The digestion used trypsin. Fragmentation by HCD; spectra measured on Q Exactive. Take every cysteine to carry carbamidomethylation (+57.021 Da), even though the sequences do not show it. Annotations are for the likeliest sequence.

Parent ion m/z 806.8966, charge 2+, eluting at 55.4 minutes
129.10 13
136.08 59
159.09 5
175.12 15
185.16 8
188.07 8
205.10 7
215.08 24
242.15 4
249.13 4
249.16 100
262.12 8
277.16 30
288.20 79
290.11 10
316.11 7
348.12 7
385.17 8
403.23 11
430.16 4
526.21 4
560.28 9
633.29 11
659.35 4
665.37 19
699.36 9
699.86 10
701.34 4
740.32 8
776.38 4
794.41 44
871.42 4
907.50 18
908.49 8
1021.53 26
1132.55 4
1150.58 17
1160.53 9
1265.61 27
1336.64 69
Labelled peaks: 175.12 -> y1 +R; 288.20 -> y2 +I; 403.23 -> y3 +D; 665.37 -> y5 +YV; 794.41 -> y6 +E; 907.50 -> y7 +I; 1021.53 -> y8 +N; 1150.58 -> y9 +E; 1265.61 -> y10 +D; 1336.64 -> y11 +A; 277.16 -> b2 +YI; 249.16 -> a2; 316.11 -> internal ADE; 430.16 -> internal ADEN; 136.08 -> immonium Y
Best match: YIADENIEYVDIR [0.99]
Modifications: none
Chemical formula: C72H109N17O25
Monoisotopic mass: 1611.7781 Da
Error: +0.4 ppm
Explained intensity: 73%
Bond coverage: 10 of 12
Observed mass: 1611.779 Da
Residues whose order the peaks leave open: Y1-I2, Y9-V10